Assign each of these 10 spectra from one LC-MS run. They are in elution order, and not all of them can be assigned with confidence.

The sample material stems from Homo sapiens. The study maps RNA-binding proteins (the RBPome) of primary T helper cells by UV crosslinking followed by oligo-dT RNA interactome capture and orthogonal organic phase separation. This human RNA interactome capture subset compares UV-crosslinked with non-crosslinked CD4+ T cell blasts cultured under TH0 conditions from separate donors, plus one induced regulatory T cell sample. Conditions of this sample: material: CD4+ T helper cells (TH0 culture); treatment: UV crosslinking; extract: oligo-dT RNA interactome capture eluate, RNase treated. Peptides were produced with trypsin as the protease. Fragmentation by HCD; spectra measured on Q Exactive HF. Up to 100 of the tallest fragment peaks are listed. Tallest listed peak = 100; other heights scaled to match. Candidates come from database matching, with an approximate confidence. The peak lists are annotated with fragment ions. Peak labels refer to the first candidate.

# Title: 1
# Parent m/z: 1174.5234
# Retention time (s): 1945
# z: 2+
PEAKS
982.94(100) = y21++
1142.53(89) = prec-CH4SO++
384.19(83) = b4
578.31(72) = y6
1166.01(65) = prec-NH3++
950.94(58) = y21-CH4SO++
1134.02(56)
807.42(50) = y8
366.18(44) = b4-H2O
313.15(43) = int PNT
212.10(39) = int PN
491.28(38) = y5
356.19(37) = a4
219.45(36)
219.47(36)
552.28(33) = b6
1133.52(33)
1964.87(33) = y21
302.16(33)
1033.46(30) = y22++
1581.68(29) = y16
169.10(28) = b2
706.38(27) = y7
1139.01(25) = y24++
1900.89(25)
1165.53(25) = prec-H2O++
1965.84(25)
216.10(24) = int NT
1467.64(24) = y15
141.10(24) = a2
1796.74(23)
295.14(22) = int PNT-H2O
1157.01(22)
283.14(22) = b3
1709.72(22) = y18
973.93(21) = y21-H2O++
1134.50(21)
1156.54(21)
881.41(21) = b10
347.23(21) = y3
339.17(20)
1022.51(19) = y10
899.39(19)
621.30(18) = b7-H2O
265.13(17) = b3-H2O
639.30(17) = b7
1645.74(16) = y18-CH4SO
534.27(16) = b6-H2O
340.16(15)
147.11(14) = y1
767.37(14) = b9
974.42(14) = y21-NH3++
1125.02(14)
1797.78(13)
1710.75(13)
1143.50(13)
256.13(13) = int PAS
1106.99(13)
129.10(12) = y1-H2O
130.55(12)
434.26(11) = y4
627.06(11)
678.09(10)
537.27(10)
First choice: APNTPASGANGD[Dehydrated]GSM[Oxidation]SQTQSGSTVK [70%]; else APNTPASGANGDGS[Dehydrated]M[Oxidation]SQTQSGSTVK [15%]

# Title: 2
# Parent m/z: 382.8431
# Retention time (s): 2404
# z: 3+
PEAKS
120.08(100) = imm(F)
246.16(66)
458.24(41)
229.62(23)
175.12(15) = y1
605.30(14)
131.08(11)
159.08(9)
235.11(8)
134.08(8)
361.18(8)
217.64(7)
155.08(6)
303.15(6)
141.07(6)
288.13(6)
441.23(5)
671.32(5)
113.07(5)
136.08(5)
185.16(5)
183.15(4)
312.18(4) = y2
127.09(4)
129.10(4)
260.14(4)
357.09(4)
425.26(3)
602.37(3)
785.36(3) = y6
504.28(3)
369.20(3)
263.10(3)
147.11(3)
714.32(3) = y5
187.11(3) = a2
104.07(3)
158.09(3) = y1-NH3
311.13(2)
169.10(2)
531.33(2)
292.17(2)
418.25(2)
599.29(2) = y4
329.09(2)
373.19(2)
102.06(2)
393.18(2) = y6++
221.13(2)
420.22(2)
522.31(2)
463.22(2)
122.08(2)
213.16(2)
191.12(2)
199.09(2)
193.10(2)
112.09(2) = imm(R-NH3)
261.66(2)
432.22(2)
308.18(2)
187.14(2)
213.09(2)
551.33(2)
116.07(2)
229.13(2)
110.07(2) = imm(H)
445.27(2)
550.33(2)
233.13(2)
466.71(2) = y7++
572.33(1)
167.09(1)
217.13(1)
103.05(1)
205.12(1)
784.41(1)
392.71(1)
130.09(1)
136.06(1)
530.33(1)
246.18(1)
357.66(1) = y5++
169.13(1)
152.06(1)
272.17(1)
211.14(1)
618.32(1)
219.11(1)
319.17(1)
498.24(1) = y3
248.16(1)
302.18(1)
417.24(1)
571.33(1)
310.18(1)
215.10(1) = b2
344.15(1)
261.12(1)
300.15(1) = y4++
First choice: VDFADTE[Carbamidomethyl]HR [55%]; else VDFADTEH[Carbamidomethyl]R [20%]

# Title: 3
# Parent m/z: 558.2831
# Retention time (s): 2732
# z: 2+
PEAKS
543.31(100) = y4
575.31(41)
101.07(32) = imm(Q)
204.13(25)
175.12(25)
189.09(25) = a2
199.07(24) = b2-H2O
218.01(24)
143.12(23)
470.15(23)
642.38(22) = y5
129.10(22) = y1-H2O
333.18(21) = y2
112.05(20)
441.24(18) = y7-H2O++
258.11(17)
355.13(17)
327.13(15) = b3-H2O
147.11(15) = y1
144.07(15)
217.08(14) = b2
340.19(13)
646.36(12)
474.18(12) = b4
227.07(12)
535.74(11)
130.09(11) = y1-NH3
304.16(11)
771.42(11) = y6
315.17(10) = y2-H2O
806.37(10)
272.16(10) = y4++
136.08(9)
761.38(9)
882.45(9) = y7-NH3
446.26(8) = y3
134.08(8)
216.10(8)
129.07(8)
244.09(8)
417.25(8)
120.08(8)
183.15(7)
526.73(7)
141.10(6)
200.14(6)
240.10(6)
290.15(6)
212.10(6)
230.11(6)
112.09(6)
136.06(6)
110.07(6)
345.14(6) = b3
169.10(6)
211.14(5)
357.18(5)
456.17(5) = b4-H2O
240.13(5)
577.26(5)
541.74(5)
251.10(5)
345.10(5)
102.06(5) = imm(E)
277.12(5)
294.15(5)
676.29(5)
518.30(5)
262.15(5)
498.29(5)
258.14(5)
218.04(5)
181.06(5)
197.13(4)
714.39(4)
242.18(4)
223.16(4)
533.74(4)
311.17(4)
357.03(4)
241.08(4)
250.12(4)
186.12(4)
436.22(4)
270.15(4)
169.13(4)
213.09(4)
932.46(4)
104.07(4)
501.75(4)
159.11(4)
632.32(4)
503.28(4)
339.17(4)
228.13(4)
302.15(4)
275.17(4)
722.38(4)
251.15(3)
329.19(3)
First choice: DTQEVPLE[Carbamidomethyl]K [75%]

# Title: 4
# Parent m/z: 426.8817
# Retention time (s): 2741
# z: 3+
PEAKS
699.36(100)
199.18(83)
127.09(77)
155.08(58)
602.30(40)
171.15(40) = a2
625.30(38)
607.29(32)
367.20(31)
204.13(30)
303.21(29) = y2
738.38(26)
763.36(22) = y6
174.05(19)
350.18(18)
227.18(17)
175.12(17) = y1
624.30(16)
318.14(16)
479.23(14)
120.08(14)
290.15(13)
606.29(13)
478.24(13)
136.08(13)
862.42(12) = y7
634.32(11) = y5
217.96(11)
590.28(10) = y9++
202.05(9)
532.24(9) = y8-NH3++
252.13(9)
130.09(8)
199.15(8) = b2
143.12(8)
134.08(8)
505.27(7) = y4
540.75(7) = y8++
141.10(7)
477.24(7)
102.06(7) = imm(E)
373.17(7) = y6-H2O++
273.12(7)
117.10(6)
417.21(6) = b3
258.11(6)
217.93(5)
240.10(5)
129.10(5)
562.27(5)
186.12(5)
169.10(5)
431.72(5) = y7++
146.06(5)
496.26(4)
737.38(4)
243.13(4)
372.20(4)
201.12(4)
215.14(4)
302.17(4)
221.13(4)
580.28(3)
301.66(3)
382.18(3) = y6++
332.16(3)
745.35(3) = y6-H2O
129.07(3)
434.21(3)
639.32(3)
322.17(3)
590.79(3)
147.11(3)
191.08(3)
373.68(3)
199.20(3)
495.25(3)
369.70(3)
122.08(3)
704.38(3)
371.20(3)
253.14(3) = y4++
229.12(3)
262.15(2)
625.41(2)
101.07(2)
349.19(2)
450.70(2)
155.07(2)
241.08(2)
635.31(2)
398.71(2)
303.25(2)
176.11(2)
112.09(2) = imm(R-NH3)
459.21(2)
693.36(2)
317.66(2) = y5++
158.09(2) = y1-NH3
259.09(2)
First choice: VVW[Dioxidation]VEESDKR [90%]
Modified residues: dioxidation on W3 | Elemental formula: C55H87N15O20 | Share of listed intensity explained: 19% | Residues the ladder does not order: S7-D8

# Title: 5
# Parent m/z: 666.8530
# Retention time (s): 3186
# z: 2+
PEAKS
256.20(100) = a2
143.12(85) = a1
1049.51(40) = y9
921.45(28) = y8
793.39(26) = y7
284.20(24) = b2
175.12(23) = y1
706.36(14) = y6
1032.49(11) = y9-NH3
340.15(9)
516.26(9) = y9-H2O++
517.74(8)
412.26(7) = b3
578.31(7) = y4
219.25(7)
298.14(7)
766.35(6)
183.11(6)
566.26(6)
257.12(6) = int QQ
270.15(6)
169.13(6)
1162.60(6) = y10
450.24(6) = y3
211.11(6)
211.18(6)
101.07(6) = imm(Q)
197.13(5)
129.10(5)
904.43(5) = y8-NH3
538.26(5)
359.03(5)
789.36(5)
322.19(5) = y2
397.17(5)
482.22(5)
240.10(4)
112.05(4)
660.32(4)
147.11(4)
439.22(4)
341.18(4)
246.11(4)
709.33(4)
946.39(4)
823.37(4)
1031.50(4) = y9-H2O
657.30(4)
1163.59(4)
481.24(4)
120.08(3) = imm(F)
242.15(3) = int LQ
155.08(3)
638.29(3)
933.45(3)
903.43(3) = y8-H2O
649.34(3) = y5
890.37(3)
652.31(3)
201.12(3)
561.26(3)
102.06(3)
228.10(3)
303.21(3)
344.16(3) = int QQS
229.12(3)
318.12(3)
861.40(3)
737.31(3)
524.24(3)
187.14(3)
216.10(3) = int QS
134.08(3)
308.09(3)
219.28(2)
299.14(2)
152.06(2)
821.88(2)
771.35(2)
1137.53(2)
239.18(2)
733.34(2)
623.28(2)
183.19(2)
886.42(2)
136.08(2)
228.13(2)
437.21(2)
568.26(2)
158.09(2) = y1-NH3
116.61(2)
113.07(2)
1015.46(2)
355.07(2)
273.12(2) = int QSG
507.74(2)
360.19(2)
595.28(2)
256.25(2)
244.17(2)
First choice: [Carbamidomethyl]-LLQQSGAQQFR [80%]

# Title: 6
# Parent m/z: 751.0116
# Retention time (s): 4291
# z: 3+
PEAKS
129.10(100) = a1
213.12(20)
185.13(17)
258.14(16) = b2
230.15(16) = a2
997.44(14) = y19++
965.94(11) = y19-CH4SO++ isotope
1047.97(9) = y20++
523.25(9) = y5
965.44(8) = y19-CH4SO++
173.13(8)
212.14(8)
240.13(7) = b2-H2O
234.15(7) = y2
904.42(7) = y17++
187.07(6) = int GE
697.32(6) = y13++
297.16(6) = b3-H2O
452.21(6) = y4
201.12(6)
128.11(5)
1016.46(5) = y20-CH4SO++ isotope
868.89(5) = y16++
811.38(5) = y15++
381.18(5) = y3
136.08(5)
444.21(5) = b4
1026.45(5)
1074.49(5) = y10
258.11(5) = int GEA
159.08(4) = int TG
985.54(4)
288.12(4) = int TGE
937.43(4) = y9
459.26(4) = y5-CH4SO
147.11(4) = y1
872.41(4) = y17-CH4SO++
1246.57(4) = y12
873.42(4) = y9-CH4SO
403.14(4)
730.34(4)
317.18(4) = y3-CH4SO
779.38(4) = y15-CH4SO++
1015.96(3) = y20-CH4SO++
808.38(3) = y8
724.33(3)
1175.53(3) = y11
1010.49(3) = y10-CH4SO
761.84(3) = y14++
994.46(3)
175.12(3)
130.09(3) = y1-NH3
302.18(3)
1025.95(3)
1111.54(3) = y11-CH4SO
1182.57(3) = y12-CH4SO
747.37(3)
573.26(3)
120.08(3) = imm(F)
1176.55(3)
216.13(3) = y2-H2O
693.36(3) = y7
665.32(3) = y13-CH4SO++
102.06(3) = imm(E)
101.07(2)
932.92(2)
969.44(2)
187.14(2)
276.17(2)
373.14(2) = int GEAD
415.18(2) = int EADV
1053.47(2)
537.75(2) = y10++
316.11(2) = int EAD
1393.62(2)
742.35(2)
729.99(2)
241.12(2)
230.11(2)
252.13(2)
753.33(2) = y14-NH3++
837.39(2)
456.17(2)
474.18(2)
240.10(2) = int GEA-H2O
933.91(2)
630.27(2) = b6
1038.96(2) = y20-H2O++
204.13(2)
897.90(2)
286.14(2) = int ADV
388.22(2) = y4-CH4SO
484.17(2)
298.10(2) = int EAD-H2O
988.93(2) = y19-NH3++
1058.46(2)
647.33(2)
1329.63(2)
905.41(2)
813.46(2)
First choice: [Carbamidomethyl]-VTGEADVEFATHEDAVAAM[Oxidation]SK [65%]; else VTGE[Carbamidomethyl]ADVEFATHEDAVAAM[Oxidation]SK [10%]

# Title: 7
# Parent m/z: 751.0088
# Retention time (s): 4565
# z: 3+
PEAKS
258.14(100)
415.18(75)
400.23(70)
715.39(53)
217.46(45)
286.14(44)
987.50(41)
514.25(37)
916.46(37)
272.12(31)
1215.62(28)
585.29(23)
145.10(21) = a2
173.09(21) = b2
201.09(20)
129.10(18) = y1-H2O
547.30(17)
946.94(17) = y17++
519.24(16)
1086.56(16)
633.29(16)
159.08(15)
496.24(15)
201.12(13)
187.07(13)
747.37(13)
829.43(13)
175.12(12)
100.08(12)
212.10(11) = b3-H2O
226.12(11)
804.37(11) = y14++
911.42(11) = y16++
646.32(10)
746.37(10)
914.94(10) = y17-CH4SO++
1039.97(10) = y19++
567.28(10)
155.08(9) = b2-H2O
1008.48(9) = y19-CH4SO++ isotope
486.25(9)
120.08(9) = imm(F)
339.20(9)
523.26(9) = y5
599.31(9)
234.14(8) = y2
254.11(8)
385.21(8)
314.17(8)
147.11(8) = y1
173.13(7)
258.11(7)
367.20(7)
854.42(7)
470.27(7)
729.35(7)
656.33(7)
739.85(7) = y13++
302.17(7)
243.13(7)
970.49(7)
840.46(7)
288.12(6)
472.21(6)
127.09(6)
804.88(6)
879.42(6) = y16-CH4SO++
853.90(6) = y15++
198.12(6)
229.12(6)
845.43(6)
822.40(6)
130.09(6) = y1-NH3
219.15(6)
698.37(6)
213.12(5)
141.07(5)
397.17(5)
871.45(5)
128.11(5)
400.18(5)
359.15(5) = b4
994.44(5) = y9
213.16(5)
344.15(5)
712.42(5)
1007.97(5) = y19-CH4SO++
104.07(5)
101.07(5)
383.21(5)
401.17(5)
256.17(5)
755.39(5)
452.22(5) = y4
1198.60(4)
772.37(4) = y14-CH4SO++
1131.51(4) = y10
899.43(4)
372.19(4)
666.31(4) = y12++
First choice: ATGEADVEFVTHE[Carbamidomethyl]DAVAAM[Oxidation]SK [20%]; else ATGEADVEFVTHED[Carbamidomethyl]AVAAM[Oxidation]SK [15%]; else ATGEADVEFVTH[Carbamidomethyl]EDAVAAM[Oxidation]SK [5%]

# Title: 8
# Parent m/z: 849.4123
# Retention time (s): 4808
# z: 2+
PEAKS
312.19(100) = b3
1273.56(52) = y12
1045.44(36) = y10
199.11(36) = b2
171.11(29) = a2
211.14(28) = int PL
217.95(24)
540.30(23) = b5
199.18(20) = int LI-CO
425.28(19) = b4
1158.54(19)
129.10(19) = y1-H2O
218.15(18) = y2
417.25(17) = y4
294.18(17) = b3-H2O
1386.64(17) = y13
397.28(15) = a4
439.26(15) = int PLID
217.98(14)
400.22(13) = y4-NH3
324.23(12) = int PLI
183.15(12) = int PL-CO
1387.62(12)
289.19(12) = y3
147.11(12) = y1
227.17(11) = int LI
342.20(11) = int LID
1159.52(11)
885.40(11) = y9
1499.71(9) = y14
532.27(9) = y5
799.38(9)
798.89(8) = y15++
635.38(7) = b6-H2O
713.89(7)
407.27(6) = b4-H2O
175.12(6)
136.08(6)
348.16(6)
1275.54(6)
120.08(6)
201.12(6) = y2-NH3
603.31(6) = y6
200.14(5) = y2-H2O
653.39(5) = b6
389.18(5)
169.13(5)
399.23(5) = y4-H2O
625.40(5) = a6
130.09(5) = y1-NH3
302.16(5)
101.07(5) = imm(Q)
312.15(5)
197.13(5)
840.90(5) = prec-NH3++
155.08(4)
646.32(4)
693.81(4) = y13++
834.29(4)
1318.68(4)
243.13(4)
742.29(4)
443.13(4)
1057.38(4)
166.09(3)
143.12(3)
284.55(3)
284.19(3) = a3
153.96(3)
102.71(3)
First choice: TPLIDLC[Carbamidomethyl]D[Dehydrated]GQADQAAK [85%]
Modified residues: carbamidomethylation on C7 and dehydration on D8 | Elemental formula: C71H116N20O26S | Share of listed intensity explained: 77% | Residues the ladder does not order: D8-Q10

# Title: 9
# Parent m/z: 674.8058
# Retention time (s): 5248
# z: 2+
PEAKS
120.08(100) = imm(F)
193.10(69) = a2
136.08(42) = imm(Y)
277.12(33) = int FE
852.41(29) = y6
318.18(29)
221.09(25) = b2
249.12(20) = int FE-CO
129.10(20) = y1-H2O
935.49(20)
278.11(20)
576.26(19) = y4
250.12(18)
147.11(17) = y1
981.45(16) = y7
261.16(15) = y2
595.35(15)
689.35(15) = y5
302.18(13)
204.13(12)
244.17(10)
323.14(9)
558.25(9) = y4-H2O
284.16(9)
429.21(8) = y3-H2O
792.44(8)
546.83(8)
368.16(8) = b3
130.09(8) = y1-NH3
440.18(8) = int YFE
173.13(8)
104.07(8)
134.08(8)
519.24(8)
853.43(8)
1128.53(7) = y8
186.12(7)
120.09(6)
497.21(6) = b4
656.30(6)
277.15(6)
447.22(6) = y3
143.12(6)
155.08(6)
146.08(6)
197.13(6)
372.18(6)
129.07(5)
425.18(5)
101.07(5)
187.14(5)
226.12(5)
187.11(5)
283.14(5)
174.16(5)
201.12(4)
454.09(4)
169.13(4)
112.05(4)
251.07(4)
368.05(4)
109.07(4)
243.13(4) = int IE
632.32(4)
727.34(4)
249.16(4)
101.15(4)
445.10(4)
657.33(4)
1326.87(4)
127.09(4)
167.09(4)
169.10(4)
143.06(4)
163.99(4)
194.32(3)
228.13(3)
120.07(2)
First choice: GYFEYIEE[Carbamidomethyl]NK [70%]

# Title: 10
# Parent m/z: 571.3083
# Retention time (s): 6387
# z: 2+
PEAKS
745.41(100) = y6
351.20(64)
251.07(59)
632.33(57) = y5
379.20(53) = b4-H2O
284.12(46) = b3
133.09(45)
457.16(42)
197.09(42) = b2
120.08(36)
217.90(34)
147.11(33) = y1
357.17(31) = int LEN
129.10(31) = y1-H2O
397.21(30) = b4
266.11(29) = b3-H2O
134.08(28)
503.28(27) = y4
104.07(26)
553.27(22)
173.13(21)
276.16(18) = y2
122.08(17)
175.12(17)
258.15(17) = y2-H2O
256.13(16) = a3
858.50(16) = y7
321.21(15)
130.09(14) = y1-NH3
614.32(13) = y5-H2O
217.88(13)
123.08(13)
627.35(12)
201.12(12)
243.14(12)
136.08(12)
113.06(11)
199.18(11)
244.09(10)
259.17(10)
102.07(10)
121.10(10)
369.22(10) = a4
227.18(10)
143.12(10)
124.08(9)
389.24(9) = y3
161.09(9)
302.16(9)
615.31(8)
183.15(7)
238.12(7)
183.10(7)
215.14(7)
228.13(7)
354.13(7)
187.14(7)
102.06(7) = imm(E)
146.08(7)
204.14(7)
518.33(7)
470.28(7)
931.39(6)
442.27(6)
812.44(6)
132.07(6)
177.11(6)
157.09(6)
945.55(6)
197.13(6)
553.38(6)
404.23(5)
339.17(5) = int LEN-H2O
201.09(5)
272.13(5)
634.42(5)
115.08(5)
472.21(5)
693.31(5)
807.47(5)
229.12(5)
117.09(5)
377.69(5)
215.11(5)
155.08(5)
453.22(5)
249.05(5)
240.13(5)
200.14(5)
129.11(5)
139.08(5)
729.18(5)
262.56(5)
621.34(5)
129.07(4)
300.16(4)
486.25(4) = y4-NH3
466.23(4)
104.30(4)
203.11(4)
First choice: VD[Dehydrated]SLLENLEK [85%]
Modified residues: dehydration on D2 | Elemental formula: C50H84N12O18 | Share of listed intensity explained: 41% | Residues the ladder does not order: V1-D2